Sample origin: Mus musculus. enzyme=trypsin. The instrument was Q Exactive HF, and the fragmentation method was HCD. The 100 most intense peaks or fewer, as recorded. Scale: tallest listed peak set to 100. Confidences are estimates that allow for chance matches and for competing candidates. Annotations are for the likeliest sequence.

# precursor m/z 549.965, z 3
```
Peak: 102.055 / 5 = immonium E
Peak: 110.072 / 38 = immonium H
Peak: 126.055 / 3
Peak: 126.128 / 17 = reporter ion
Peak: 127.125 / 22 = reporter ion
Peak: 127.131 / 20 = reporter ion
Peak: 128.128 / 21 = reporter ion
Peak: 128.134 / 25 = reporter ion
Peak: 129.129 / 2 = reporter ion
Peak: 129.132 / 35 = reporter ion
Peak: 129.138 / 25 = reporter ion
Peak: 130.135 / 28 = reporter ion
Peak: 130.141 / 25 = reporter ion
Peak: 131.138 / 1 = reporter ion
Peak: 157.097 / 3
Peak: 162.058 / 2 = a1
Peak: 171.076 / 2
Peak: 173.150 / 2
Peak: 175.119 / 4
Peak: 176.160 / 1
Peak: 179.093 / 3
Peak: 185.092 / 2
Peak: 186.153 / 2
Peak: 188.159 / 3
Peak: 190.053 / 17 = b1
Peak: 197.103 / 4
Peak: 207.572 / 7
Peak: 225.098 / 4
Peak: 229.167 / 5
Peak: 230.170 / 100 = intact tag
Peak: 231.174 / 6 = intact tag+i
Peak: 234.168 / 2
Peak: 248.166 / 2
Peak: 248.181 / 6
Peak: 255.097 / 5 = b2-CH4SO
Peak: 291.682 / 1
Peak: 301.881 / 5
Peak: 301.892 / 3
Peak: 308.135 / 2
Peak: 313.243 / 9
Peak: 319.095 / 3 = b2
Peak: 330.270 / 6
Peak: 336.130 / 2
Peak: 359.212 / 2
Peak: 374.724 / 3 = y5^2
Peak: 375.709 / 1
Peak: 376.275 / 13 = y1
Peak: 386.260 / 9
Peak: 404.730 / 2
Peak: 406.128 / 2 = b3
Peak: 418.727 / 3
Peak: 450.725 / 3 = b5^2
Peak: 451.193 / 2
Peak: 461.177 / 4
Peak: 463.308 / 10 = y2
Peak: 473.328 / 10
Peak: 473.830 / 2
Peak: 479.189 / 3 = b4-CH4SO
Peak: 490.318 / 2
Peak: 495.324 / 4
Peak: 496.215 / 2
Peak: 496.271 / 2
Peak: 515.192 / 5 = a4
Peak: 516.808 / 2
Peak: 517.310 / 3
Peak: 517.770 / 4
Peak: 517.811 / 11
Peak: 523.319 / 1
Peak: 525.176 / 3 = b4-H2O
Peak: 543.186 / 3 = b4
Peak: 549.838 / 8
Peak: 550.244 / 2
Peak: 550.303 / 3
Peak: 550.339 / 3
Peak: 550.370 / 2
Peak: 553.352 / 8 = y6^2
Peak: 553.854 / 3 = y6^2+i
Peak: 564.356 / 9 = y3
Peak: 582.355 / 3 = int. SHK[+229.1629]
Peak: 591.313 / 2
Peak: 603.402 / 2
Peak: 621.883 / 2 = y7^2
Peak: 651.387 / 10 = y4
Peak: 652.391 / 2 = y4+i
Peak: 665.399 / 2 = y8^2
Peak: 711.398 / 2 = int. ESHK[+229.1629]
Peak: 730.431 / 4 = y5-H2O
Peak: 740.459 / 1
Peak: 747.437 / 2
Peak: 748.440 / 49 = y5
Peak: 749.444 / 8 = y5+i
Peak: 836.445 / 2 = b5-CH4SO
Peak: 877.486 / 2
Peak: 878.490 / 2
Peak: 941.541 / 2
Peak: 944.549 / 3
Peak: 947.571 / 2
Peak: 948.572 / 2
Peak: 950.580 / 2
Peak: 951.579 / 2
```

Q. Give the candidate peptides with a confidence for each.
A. [+42.0106]-M[+15.9949]ESHK[+229.1629]PSTSK[+229.1629] - 99%

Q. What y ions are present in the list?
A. y1, y2, y3, y4, y5, y6, y7 and y8.

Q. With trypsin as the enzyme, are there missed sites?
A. Zero missed sites.